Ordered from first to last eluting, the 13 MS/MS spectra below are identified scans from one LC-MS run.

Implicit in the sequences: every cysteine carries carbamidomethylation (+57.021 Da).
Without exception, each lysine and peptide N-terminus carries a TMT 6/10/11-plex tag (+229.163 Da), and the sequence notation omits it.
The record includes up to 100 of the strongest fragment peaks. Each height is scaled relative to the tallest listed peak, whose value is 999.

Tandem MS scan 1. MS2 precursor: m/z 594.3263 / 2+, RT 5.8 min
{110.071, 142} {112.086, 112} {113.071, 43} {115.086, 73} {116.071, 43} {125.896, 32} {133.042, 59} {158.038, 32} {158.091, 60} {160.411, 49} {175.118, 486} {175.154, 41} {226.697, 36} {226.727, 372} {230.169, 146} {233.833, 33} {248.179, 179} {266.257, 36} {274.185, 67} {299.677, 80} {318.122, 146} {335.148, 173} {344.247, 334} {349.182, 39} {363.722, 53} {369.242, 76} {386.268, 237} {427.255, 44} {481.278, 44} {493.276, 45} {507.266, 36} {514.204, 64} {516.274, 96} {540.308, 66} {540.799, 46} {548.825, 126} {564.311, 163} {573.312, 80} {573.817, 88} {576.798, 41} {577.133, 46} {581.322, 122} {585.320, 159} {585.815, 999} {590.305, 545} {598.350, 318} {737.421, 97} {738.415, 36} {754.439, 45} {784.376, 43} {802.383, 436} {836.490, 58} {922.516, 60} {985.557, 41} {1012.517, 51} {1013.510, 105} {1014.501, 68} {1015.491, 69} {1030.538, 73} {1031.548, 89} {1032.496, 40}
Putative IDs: {"RPDGVVCR": "firm, 99%"}
Interpreted peaks: imm R-NH3 112.086; imm C(cam) 133.042; y1-NH3 158.091; y1 175.118; tag ion 230.169; y2-NH3 318.122; y2 335.148; b1 386.268; b6 2+ 427.255; b7 2+ 507.266; b3-NH3 581.322; p-H2O 2+ 585.320; p-NH3 2+ 585.815; y5 590.305; b3 598.350; b5-NH3 737.421; b5-NH3 13C 738.415; b5 754.439; y7-H2O 784.376; y7 802.383; b6-NH3 836.490

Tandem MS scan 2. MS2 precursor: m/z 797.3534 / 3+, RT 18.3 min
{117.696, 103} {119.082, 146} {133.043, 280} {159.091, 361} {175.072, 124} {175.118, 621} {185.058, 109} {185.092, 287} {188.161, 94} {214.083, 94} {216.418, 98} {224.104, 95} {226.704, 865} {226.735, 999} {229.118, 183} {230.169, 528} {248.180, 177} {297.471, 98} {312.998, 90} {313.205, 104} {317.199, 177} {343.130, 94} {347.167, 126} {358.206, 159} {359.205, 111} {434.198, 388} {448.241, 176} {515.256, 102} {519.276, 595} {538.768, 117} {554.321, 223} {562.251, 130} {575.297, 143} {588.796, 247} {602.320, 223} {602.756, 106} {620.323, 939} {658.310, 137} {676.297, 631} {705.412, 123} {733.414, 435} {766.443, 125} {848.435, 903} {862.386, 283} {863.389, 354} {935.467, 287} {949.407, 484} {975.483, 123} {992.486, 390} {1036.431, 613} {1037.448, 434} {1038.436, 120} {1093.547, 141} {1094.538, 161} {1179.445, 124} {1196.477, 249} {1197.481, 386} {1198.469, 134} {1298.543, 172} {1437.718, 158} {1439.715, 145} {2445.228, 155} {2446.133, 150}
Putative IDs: {"SMATLDSGTTCSSWNQSGDR": "firm, 99%"}
Interpreted peaks: imm C(cam) 133.043; imm W 159.091; SS internal 175.072; y1 175.118; LD internal 229.118; tag ion 230.169; b1 317.199; y3 347.167; y4 434.198; b2 448.241; b3 519.276; y5 562.251; b4-H2O 602.320; b4 620.323; y6 676.297; a5 705.412; b5 733.414; b6 848.435; y7 862.386; b7 935.467; y8 949.407; b8 992.486; y9 1036.431; y19 2+ 1037.448; b9 1093.547; b9 13C 1094.538; y10-NH3 1179.445; y10 1196.477

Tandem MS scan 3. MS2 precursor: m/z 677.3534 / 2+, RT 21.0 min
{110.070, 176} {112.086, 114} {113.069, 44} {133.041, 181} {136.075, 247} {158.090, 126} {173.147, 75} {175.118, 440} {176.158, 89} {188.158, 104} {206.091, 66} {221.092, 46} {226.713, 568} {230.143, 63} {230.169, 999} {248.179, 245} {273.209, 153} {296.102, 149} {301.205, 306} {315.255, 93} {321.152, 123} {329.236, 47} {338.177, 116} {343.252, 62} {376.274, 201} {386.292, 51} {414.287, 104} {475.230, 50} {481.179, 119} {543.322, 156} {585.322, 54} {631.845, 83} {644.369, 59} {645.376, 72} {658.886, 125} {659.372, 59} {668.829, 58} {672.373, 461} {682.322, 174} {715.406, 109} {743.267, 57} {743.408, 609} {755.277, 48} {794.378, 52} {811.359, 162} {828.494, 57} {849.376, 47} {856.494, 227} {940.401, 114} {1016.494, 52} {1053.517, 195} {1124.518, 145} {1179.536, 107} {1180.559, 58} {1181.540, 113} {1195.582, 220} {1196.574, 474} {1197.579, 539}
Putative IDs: {"ALEEAICYR": "firm, 99%"}
Interpreted peaks: imm R-NH3 112.086; imm C(cam) 133.041; imm Y 136.075; y1-NH3 158.090; y1 175.118; tag ion 230.169; a1 273.209; b1 301.205; y2-NH3 321.152; y2 338.177; a2 386.292; b2 414.287; y3-NH3 481.179; b3 543.322; a4 644.369; p-NH3 2+ 668.829; b4 672.373; y5 682.322; a5 715.406; b5 743.408; y6 811.359; a6 828.494; b6 856.494; y7 940.401; b7 1016.494; y8 1053.517; b8 1179.536; b8 13C 1180.559

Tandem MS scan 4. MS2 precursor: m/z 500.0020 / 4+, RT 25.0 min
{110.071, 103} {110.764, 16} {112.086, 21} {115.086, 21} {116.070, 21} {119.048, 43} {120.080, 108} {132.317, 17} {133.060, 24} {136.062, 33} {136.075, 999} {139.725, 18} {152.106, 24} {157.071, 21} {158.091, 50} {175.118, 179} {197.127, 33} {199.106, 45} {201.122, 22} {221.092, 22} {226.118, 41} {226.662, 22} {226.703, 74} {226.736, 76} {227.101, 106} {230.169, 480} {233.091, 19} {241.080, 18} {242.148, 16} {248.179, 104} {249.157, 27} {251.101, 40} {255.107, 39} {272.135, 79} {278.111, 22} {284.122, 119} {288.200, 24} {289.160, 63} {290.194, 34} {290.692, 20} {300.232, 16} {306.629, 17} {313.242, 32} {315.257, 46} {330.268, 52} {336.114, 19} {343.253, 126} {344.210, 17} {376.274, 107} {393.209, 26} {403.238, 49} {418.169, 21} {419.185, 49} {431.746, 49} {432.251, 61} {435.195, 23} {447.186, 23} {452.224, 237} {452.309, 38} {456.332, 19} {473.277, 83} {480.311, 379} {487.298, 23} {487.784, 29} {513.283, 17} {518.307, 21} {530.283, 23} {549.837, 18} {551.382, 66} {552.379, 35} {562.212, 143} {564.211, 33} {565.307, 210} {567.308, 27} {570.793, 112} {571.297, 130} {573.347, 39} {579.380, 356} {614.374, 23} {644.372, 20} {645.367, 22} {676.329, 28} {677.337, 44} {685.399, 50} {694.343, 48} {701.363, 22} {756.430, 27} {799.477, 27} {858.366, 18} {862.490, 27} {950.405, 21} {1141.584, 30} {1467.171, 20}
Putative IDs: {"IHVPEGYDYELYNR": "firm, 99%"}
Interpreted peaks: imm H 110.071; imm R-NH3 112.086; imm Y 136.075; y1-NH3 158.091; y1 175.118; VP internal 197.127; PE-CO internal 199.106; GY internal 221.092; PE internal 227.101; tag ion 230.169; y2-NH3 272.135; YN internal 278.111; PEG internal 284.122; y2 289.160; b3 2+ 290.194; b3 2+ 13C 290.692; a1 315.257; GYD internal 336.114; b1 343.253; b5 2+ 403.238; b6 2+ 431.746; y3-NH3 435.195; PEGY internal 447.186; y3 452.224; a2 452.309; b2 480.311; b7 2+ 513.283; a3 551.382; a3 13C 552.379; PEGYD internal 562.212; y4 565.307; b8 2+ 570.793; b8 2+ 13C 571.297; b3 579.380; y5-H2O 676.329; y5 694.343; b6 862.490

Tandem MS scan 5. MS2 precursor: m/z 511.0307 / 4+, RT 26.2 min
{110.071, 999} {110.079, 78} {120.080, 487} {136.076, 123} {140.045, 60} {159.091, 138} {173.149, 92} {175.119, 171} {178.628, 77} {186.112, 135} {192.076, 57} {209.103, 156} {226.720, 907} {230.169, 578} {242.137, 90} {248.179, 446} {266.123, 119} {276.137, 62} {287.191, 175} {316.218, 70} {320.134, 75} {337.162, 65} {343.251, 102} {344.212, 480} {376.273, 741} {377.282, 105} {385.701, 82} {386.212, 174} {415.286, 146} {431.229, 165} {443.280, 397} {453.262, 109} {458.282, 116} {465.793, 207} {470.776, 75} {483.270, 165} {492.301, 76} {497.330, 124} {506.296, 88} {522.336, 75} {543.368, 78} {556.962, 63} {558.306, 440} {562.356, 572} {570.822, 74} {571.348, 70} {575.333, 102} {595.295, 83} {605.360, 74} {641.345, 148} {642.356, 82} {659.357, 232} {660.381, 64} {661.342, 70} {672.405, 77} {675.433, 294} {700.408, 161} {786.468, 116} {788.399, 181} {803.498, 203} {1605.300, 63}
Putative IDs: {"NVDTEIEAHQLWK": "firm, 99%"}
Interpreted peaks: imm H 110.071; imm W 159.091; AH internal 209.103; tag ion 230.169; HQ internal 266.123; a1 316.218; AHQ internal 337.162; b1 344.212; y1 376.273; y1 13C 377.282; a2 415.286; b2 443.280; y5 2+ 470.776; y6 2+ 506.296; b3 558.306; y2 562.356; y7 2+ 570.822; b4-H2O 641.345; b4-H2O 13C 642.356; b4 659.357; y3 675.433; y4-NH3 786.468; b5 788.399; y4 803.498

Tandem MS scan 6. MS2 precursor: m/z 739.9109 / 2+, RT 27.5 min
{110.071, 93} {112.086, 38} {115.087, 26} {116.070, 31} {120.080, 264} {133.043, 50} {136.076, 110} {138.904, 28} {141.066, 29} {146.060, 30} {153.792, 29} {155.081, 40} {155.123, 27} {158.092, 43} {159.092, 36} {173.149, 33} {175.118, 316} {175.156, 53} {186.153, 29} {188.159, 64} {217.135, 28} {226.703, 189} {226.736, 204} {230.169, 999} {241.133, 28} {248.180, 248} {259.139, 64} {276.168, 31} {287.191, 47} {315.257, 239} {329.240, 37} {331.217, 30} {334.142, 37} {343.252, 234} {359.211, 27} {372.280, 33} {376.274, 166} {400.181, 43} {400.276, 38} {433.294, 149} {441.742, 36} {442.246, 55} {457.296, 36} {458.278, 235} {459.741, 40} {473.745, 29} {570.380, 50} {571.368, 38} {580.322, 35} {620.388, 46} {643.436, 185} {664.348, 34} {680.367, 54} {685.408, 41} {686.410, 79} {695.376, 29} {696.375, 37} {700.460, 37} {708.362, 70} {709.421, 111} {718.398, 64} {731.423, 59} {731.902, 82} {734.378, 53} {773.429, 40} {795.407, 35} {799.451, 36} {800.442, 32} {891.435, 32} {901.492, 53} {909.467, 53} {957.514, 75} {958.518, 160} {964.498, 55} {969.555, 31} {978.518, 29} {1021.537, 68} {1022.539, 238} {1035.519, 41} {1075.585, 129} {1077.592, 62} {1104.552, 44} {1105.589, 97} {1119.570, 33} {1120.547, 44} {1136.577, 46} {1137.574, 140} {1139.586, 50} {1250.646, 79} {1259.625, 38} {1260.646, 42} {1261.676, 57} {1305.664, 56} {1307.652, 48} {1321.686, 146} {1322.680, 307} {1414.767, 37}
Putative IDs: {"IDLNNTGFVTR": "firm, 99%"}
Interpreted peaks: imm R-NH3 112.086; imm F 120.080; y1-NH3 158.092; y1 175.118; tag ion 230.169; y2-NH3 259.139; y2 276.168; a1 315.257; b1 343.252; b2 458.278; b3 571.368; y6 680.367; b4 685.408; b5 799.451; b5 13C 800.442; y8-NH3 891.435; b7 957.514; y9 1021.537; y10 1136.577

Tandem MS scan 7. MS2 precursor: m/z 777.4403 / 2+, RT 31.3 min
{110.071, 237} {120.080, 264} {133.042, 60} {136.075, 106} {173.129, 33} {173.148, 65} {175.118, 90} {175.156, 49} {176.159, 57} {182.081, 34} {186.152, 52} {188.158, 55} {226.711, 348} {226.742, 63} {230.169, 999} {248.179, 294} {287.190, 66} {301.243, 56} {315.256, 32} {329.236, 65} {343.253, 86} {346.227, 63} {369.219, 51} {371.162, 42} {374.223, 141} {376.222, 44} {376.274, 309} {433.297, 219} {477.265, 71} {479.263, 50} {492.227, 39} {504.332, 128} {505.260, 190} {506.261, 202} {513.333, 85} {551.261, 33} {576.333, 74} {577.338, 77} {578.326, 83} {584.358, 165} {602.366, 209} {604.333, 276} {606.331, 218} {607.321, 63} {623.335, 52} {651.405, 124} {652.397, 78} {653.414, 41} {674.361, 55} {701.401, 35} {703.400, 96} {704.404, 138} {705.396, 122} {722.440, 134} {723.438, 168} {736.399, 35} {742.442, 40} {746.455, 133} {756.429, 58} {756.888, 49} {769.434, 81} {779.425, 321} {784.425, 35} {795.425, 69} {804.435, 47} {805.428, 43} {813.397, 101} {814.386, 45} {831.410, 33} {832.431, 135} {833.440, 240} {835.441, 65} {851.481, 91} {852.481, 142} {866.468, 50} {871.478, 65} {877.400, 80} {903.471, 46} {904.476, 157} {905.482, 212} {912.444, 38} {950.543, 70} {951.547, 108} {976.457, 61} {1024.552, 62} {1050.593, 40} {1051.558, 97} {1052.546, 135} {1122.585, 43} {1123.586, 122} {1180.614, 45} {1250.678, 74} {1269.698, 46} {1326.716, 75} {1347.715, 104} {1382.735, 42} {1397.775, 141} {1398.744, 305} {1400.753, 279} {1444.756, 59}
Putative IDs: {"GSMVVEAFAGK": "firm, 99%"}
Interpreted peaks: imm F 120.080; tag ion 230.169; b1 287.190; a2 346.227; b2 374.223; y1 376.274; y2 433.297; a3 477.265; y3 504.332; b3 505.260; a4 576.333; b4 604.333; y4 651.405; b5 703.400; y5 722.440; a6 804.435; a6 13C 805.428; b6 832.431; y6 851.481; b7 903.471; y7 950.543; y10-NH3 1250.678

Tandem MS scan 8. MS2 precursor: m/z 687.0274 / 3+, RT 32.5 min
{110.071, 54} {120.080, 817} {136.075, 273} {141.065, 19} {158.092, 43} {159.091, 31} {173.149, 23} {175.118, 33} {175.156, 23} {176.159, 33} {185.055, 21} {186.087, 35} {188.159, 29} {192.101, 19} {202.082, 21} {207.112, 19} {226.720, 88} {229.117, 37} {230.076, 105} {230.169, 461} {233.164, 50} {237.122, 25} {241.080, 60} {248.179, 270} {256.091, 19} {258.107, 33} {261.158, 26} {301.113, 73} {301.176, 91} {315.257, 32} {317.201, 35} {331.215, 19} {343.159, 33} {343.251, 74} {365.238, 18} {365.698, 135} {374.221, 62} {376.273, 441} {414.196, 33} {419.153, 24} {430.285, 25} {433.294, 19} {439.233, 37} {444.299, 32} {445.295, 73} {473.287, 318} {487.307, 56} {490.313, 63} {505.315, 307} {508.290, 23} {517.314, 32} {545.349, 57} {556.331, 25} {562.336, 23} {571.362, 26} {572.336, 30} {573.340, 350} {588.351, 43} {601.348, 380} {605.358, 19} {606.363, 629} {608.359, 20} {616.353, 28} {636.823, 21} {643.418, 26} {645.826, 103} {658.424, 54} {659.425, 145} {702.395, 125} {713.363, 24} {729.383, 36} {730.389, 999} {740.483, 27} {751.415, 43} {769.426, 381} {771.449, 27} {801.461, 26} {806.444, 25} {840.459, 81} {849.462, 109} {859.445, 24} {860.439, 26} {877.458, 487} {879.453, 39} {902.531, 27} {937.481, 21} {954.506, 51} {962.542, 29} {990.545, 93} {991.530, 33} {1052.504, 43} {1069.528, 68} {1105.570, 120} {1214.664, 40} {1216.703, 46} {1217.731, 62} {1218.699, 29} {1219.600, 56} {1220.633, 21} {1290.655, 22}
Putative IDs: {"SGVQEFIDNAYTEK": "firm, 99%"}
Interpreted peaks: imm F 120.080; imm Y 136.075; NA-CO internal 158.092; NA internal 186.087; DN-CO internal 202.082; ID internal 229.117; DN internal 230.076; tag ion 230.169; FI-CO internal 233.164; QE internal 258.107; FI internal 261.158; DNA internal 301.113; b1 317.201; IDN internal 343.159; b2 374.221; y1 376.273; GVQE internal 414.196; a3 445.295; b3 473.287; y2-H2O 487.307; y2 505.315; y3-H2O 588.351; b4 601.348; y3 606.363; a5 702.395; b5-NH3 713.363; b5 730.389; y4-H2O 751.415; y4 769.426; y5 840.459; a6 849.462; b6-H2O 859.445; b6-NH3 860.439; b6 877.458; y6-NH3 937.481; y6 954.506; a7 962.542; b7 990.545; y7-NH3 1052.504; y7 1069.528; b8 1105.570; b9 1219.600; b10 1290.655

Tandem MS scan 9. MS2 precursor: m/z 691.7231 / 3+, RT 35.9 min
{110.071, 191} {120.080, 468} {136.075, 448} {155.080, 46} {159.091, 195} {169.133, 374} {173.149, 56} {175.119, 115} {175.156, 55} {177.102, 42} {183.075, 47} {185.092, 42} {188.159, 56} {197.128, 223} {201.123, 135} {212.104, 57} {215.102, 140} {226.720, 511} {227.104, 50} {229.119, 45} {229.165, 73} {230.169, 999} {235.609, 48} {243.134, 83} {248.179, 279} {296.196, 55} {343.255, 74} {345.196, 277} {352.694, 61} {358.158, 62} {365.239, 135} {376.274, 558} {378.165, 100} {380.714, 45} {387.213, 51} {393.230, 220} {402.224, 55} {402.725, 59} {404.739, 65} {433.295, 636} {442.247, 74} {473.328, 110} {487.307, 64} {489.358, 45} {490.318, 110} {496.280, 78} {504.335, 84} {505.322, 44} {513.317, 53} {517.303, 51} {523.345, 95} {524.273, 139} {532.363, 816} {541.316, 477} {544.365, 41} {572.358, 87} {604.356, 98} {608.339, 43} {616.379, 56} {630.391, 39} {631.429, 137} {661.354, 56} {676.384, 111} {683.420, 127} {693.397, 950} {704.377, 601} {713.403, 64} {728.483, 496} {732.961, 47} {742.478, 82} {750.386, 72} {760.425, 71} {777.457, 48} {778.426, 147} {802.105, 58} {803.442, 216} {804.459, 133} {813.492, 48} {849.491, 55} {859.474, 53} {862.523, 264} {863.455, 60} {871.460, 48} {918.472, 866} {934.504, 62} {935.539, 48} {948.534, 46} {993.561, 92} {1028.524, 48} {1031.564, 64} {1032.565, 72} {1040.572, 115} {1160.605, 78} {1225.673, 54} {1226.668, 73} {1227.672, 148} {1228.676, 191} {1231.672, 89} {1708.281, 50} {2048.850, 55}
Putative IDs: {"DPVYVDLEANPVVGK": "firm, 99%"}
Interpreted peaks: imm Y 136.075; tag ion 230.169; PVV internal 296.196; b1 345.196; DLE internal 358.158; y1 376.274; YVD internal 378.165; y2 433.295; b2 442.247; a3 513.317; y3 532.363; b3 541.316; y4 631.429; y11-H2O 2+ 676.384; b4 704.377; y5 728.483; b5 803.442; b6 918.472; b7 1031.564; b7 13C 1032.565; b8 1160.605

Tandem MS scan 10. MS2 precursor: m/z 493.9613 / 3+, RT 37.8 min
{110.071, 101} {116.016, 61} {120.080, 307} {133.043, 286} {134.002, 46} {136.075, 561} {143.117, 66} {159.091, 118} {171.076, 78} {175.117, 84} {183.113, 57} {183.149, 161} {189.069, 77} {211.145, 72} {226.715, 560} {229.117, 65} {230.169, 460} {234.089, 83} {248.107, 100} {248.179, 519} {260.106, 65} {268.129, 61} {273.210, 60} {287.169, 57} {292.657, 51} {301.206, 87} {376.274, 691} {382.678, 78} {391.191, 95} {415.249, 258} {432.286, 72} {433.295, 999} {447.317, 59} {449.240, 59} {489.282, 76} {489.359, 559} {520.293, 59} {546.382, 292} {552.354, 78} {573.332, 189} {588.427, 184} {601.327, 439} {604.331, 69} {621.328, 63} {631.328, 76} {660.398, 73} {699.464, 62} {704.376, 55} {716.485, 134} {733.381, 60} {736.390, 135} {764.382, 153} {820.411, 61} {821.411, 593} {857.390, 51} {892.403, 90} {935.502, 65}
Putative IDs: {"ANWYGLLGK": "firm, 99%"}
Interpreted peaks: imm Y 136.075; imm W 159.091; tag ion 230.169; a1 273.210; b1 301.206; y1 376.274; b2 415.249; y2 433.295; y3 546.382; a3 573.332; b3 601.327; y5-NH3 699.464; y5 716.485; b5 821.411

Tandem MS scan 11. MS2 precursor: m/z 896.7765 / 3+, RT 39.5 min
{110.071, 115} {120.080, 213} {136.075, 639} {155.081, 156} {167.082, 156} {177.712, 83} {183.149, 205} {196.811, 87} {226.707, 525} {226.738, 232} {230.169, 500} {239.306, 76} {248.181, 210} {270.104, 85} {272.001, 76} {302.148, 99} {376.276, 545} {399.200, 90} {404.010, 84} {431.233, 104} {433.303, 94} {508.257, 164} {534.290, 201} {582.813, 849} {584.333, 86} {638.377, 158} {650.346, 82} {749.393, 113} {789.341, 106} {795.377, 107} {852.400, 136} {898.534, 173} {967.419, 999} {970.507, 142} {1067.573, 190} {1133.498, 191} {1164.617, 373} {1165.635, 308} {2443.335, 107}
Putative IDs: {"YDESAGDPSYPIPPGFQFDK": "good, 90%"}
Interpreted peaks: imm F 120.080; imm Y 136.075; PG internal 155.081; tag ion 230.169; GDP internal 270.104; PGF internal 302.148; y1 376.276; PPGF internal 399.200; b2 508.257; y7 2+ 534.290; y8 2+ 582.813; y3 638.377; y4-NH3 749.393; b5 795.377; b6 852.400; b7 967.419; y6 970.507; y7 1067.573; b9-H2O 1133.498; y8 1164.617; y8 13C 1165.635

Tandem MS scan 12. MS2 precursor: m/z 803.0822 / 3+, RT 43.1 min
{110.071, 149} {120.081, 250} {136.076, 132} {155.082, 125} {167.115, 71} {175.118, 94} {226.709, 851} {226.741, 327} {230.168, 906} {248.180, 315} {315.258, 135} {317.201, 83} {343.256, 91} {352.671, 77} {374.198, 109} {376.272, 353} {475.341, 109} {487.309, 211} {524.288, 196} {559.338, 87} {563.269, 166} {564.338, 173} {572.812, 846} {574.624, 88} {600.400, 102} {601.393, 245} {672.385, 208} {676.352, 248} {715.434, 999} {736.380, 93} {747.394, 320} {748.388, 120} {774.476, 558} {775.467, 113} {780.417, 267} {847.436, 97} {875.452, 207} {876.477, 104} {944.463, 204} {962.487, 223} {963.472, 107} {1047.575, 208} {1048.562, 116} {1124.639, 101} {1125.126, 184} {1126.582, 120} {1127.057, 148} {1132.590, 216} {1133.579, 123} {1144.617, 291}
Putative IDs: {"MSDLAQSLGMPPGLSEGMK": "firm, 99%"}
Interpreted peaks: tag ion 230.168; y1 376.272; y8 2+ 524.288; b3 563.269; y3 564.338; y9 2+ 572.812; b4 676.352; b5 747.394; b5 13C 748.388; y5 780.417; b6 875.452; y6-NH3 876.477; b7-H2O 944.463; b7 962.487; y8 1047.575; y8 13C 1048.562; y9-H2O 1126.582; b9 1132.590; b9 13C 1133.579; y9 1144.617

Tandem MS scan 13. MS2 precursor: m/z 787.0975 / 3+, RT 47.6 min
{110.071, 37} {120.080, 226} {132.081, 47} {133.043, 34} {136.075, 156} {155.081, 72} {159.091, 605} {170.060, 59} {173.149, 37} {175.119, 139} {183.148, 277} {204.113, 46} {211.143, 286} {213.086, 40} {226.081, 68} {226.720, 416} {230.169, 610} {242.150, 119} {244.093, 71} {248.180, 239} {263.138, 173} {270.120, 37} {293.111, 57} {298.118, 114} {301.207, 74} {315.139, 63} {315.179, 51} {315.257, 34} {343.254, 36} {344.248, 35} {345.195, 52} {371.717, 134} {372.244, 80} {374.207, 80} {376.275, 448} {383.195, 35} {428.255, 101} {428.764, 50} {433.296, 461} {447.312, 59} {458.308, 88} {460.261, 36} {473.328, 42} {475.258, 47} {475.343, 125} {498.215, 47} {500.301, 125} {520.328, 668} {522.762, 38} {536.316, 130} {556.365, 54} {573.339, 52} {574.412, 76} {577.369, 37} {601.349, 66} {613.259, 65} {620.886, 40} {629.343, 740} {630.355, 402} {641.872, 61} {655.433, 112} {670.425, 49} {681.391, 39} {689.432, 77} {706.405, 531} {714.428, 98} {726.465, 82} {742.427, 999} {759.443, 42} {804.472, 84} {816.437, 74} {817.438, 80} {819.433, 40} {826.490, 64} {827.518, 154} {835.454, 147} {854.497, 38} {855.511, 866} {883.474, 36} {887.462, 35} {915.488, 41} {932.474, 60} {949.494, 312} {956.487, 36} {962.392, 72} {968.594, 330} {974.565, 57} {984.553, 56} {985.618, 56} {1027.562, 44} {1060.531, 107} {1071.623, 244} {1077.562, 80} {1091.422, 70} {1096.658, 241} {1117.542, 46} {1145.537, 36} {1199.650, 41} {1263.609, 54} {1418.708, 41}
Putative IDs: {"AAQELILQWQNEWSGK": "firm, 99%"}
Interpreted peaks: imm W 159.091; NE-H2O internal 226.081; tag ion 230.169; LQ internal 242.150; NE internal 244.093; b1 301.207; QW internal 315.139; a2 344.248; y4-NH3 2+ 345.195; b2 372.244; y1 376.275; y2 433.296; b3 500.301; y3 520.328; a4 601.349; b4 629.343; b4 13C 630.355; y4 706.405; a5 714.428; b5 742.427; y5-H2O 817.438; a6 827.518; y5 835.454; b6 855.511; y6 949.494; b7 968.594; y7-NH3 1060.531; b8 1096.658

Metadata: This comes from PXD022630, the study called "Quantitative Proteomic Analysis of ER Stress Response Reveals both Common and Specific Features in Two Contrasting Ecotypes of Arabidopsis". The sample was prepared from Arabidopsis thaliana. The sample: material: whole seedlings. Digestion enzyme: trypsin. MS2 spectra: HCD, acquired on Q Exactive.